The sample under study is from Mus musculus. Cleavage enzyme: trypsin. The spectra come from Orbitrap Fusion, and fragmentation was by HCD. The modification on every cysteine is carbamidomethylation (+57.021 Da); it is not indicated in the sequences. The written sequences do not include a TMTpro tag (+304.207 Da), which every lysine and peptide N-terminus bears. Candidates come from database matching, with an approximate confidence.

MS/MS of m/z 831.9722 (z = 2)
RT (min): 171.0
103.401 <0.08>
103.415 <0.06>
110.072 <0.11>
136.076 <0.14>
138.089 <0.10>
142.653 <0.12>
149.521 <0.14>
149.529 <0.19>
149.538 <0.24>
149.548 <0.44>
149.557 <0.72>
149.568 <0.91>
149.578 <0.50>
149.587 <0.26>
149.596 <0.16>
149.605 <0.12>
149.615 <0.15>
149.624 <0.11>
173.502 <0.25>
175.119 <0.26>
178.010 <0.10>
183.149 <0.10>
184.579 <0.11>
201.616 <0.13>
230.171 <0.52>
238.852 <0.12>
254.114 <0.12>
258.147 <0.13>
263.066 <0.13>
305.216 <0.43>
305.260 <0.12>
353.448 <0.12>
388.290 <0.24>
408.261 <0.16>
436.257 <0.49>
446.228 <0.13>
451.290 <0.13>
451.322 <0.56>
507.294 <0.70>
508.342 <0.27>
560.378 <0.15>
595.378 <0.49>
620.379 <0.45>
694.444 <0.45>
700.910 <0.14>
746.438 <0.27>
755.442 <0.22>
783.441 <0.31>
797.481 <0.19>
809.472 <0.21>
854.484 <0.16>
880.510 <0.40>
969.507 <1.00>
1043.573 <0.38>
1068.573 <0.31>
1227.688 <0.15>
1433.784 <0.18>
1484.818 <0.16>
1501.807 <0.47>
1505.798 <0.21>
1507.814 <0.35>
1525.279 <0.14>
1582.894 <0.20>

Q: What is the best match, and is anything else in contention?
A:
- MALYADVSGK: 99%

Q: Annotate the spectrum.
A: y1 +K 451.322 | y2 +G 508.342 | y3 +S 595.378 | y4 +V 694.444 | y5 +D 809.472 | y6 +A 880.510 | y7 +Y 1043.573 | y9 +AL 1227.688 | b1 +M 436.257 | b2 +A 507.294 | b3 +L 620.379 | b4 +Y 783.441 | b5 +A 854.484 | b6 +D 969.507 | b7 +V 1068.573 | a1 408.261 | a4 755.442 | immonium Y 136.076 | intact tag 305.216

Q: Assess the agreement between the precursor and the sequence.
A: The calculated m/z equals 831.9727; accordingly, the error equals -0.6 ppm.